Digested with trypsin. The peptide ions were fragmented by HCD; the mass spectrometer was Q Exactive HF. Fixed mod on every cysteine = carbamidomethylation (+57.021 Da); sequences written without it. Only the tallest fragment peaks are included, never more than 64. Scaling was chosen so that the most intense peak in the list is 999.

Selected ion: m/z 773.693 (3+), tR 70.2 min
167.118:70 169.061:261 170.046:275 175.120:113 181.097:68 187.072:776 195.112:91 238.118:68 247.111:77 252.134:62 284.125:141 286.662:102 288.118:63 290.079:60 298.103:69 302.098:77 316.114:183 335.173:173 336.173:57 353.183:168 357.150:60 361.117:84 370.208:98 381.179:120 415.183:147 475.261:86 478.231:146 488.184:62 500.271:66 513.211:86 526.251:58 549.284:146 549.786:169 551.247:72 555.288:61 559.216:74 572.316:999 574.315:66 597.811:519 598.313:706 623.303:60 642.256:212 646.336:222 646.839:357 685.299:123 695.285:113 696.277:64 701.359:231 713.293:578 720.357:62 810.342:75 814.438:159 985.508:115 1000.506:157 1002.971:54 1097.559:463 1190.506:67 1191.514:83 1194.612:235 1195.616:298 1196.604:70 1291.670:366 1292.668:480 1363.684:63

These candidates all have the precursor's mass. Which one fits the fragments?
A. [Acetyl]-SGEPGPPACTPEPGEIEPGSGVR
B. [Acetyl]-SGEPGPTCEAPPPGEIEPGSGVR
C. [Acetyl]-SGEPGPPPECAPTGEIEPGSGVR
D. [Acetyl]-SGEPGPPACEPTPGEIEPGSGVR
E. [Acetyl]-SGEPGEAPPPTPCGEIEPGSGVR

B fits best.

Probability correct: 99%
Peak identities:
- 167.118: internal PP-28
- 169.061: b(2)-18
- 175.120: y(1)
- 187.072: b(2)
- 195.112: internal PP
- 252.134: internal PGP
- 284.125: internal GEP
- 286.662: y(6)^2
- 288.118: a(3)
- 290.079: internal CE
- 298.103: b(3)-18
- 316.114: b(3)
- 353.183: internal PGPT
- 361.117: internal CEA
- 381.179: internal EPGP
- 475.261: y(5)
- 478.231: internal PPPGE
- 488.184: internal PTCE
- 513.211: internal PGPTC
- 526.251: internal PGEIE
- 549.284: y(11)^2
- 549.786: y(11)^2+i
- 555.288: y(6)-17
- 559.216: internal PTCEA
- 572.316: y(6)
- 597.811: y(12)^2
- 598.313: y(12)^2+i
- 623.303: internal PPGEIE
- 642.256: internal PGPTCE
- 646.336: y(13)^2
- 701.359: y(7)
- 814.438: y(8)
- 1000.506: y(10)
- 1097.559: y(11)
- 1194.612: y(12)
- 1195.616: y(12)+i
- 1291.670: y(13)
- 1292.668: y(13)+i